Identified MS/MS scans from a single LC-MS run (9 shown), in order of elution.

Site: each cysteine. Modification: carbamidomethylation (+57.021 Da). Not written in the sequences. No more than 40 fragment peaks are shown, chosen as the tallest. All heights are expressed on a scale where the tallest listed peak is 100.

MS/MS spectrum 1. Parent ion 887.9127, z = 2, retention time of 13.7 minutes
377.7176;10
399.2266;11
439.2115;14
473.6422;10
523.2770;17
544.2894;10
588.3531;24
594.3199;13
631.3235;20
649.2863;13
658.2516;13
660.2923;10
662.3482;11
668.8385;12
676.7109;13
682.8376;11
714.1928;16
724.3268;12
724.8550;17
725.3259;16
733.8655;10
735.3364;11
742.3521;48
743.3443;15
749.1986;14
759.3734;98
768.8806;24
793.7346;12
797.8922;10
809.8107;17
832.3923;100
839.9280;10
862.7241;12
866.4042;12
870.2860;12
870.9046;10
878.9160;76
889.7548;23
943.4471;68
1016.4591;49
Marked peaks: 832.39 y(8); 759.37 b(7); 878.92 prec-H2O²⁺; 943.45 b(9); 1016.46 y(10); 742.35 b(7)-NH3; 768.88 b(15)²⁺; 631.32 b(6); 724.86 b(14)-NH3²⁺; 743.34 b(7)-NH3 M+1; 668.84 b(13)²⁺; 735.34 y(7); 544.29 b(5)
Assignment: QTGKESQPSPPAQEAGY (90%)
Modified residues: none
Theoretical neutral mass: 1773.8170 Da
Precursor mass error: -3.4 ppm
Share of listed intensity explained: 60%
Backbone bonds with an ion: 7 of 16
Organism: Homo sapiens

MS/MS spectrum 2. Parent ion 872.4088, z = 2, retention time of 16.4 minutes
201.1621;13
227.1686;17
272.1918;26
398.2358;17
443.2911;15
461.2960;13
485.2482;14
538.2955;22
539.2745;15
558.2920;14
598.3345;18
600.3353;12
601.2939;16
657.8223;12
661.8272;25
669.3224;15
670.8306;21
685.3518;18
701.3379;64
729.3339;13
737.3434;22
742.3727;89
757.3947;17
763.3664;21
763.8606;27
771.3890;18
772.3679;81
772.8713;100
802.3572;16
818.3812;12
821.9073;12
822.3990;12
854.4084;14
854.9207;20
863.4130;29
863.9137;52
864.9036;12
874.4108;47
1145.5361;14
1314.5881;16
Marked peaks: 772.87 y(16)²⁺ M+1; 742.37 y(6); 772.37 y(16)²⁺; 701.34 y(14)²⁺; 863.91 prec-NH3²⁺; 863.41 prec-H2O²⁺; 763.86 y(16)-NH3²⁺; 763.37 y(16)-H2O²⁺; 685.35 y(5); 598.33 y(4); 757.39 b(10); 601.29 b(8); 1314.59 y(13); 854.41 b(11)-NH3; 822.40 y(17)²⁺ M+1; 821.91 y(17)²⁺; 657.82 y(13)²⁺
Assignment: TVAASGGGGVNMGSHQKW (90%)
Modified residues: none
Theoretical neutral mass: 1742.8159 Da
Precursor mass error: -7.3 ppm
Share of listed intensity explained: 59%
Backbone bonds with an ion: 9 of 17
Organism: Homo sapiens

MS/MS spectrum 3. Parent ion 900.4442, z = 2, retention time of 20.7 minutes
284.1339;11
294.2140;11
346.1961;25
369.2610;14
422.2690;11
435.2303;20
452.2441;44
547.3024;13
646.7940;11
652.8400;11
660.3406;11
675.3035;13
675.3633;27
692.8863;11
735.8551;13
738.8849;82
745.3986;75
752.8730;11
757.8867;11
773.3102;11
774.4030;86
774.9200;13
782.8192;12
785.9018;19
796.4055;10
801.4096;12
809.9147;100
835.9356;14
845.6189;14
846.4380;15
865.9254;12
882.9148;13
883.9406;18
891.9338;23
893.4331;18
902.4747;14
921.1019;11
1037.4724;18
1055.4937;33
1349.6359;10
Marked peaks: 809.91 b(15)²⁺; 774.40 b(14)²⁺; 738.88 b(13)²⁺; 745.40 y(7); 1055.49 b(9); 891.93 prec-NH3²⁺; 1037.47 b(9)-H2O; 846.44 y(8); 801.41 b(15)-NH3²⁺; 660.34 b(6)-H2O; 796.41 y(14)²⁺
Assignment: AHHFGKEFTPPVQAAY (90%)
Modified residues: none
Theoretical neutral mass: 1798.8791 Da
Precursor mass error: -2.9 ppm
Share of listed intensity explained: 52%
Backbone bonds with an ion: 6 of 15
Organism: Homo sapiens

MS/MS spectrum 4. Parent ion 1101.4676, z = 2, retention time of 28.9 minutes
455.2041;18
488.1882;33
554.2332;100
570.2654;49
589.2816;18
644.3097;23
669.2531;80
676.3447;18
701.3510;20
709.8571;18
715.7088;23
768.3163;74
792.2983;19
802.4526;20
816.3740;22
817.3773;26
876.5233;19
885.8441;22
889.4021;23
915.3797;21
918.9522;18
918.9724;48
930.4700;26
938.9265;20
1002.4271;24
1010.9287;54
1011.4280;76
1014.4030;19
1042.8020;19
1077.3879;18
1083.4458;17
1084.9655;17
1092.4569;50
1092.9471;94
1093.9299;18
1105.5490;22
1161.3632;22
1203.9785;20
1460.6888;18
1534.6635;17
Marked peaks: 554.23 y(4); 1092.95 prec-NH3²⁺; 669.25 y(5); 1011.43 b(18)²⁺ M+1; 768.32 y(6); 1010.93 b(18)²⁺; 1092.46 prec-H2O²⁺; 570.27 b(5)-H2O; 1002.43 b(18)-NH3²⁺; 644.31 b(12)²⁺; 816.37 b(7); 915.38 y(7); 701.35 b(6); 455.20 b(4)-H2O
Assignment: ETLEDIDKNGDGFVDQDEY (90%)
Modified residues: none
Theoretical neutral mass: 2200.9284 Da
Precursor mass error: -3.5 ppm
Share of listed intensity explained: 56%
Backbone bonds with an ion: 7 of 18
Organism: Homo sapiens

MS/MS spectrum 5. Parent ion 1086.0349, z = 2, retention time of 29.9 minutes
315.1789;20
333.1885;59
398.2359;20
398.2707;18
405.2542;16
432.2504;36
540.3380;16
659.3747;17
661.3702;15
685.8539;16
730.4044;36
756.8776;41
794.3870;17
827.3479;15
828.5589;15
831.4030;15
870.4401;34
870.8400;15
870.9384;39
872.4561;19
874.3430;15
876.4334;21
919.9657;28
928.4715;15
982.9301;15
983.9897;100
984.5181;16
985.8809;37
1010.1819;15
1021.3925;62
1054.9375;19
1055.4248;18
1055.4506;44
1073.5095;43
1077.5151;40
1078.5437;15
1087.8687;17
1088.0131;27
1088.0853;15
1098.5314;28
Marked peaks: 983.99 b(19)²⁺; 1073.51 b(10); 756.88 b(15)²⁺; 1077.52 prec-NH3²⁺; 870.94 b(17)²⁺ M+1; 730.40 y(6); 870.44 b(17)²⁺; 1098.53 y(10); 919.97 b(18)²⁺; 398.24 AQVV internal; 872.46 y(8); 659.37 y(5); 685.85 b(13)²⁺
Assignment: VSNEELRGSTPEAAAQVVQW (90%)
Modified residues: none
Theoretical neutral mass: 2170.0655 Da
Precursor mass error: -4.7 ppm
Share of listed intensity explained: 43%
Backbone bonds with an ion: 8 of 19
Organism: Homo sapiens

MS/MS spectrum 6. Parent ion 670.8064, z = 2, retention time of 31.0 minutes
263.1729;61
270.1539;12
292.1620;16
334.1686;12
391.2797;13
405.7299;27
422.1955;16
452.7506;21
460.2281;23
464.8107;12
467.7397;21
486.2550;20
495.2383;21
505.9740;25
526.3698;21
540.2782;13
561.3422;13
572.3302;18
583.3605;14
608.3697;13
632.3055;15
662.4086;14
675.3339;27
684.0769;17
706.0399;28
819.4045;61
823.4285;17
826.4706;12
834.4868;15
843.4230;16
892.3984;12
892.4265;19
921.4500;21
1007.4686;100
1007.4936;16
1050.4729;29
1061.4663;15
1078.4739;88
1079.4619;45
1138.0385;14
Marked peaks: 1007.47 b(9); 1078.47 b(10); 819.40 y(7); 1079.46 b(10) M+1; 1050.47 a(10); 495.24 b(9)-H2O²⁺; 1061.47 b(10)-NH3; 334.17 y(3)
Assignment: [+42.0106]-SGFSTEERAAPF (90%)
Modified residues: acetylation on the N-terminus
Theoretical neutral mass: 1339.6044 Da
Precursor mass error: -4.6 ppm
Share of listed intensity explained: 38%
Backbone bonds with an ion: 3 of 11
Organism: Homo sapiens

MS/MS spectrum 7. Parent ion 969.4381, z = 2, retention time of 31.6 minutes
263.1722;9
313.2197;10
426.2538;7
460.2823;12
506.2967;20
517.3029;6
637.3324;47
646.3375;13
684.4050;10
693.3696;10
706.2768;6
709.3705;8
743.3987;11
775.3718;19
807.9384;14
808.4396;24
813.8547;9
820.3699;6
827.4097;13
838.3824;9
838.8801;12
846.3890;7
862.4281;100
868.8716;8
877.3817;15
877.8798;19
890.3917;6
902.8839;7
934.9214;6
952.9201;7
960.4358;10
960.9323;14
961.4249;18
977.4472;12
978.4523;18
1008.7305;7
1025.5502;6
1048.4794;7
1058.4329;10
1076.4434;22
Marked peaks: 862.43 y(8); 637.33 y(5); 1076.44 b(10); 877.88 b(17)-H2O²⁺; 775.37 b(7); 961.42 b(9); 877.38 y(16)²⁺; 960.93 prec-NH3²⁺; 646.34 b(6); 838.88 b(16)²⁺ M+1; 977.45 y(9); 1058.43 b(10)-H2O; 960.44 prec-H2O²⁺; 838.38 b(16)²⁺; 868.87 y(16)-NH3²⁺; 1048.48 y(10); 890.39 b(8)
Assignment: ALQFGEEDADPGAMSRPF (90%)
Modified residues: none
Theoretical neutral mass: 1936.8625 Da
Precursor mass error: -0.5 ppm
Share of listed intensity explained: 59%
Backbone bonds with an ion: 8 of 17
Organism: Homo sapiens

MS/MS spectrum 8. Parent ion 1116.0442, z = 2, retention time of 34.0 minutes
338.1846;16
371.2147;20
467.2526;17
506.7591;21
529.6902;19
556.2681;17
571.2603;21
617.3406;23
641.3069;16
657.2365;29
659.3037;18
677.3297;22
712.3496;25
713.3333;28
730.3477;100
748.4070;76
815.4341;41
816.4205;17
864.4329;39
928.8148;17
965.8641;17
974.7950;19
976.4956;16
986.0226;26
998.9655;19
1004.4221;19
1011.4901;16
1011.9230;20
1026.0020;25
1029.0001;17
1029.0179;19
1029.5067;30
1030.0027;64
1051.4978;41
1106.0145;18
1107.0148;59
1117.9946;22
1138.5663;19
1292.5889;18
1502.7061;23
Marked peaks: 730.35 b(8); 748.41 y(6); 1030.00 y(19)²⁺ M+2; 1107.01 prec-H2O²⁺; 1029.51 y(19)²⁺ M+1; 713.33 b(8)-NH3; 712.35 b(8)-H2O; 1029.02 y(19)²⁺; 659.30 b(7); 556.27 PVNSSA internal; 338.18 y(2); 641.31 b(7)-H2O; 976.50 y(8); 1011.49 b(11)
Assignment: SSPVNSSAPLAEDIDPELARY (90%)
Modified residues: none
Theoretical neutral mass: 2230.0754 Da
Precursor mass error: -0.7 ppm
Share of listed intensity explained: 46%
Backbone bonds with an ion: 7 of 20
Organism: Homo sapiens

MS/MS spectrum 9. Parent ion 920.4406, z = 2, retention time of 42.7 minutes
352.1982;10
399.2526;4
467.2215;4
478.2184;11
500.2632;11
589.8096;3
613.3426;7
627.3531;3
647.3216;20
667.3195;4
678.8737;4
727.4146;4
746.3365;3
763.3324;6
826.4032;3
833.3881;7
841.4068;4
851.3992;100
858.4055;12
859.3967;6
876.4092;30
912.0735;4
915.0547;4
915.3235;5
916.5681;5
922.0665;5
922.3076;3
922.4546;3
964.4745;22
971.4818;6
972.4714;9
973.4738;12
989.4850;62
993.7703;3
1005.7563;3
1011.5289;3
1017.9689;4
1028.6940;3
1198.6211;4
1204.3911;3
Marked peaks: 851.40 y(7); 989.49 b(9); 876.41 b(8); 964.47 y(8); 858.41 b(8)-H2O; 972.47 b(9)-NH3; 833.39 y(7)-H2O; 859.40 b(8)-NH3; 763.33 b(7); 971.48 b(9)-H2O; 667.32 y(5)
Assignment: TNFDPSTLLPSSLDFW (90%)
Modified residues: none
Theoretical neutral mass: 1838.8727 Da
Precursor mass error: -3.3 ppm
Share of listed intensity explained: 62%
Backbone bonds with an ion: 4 of 15
Organism: Homo sapiens

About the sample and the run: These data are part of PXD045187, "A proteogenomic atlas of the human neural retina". Source species: Homo sapiens. The protease here was chymotrypsin. MS used: timsTOF Pro 2.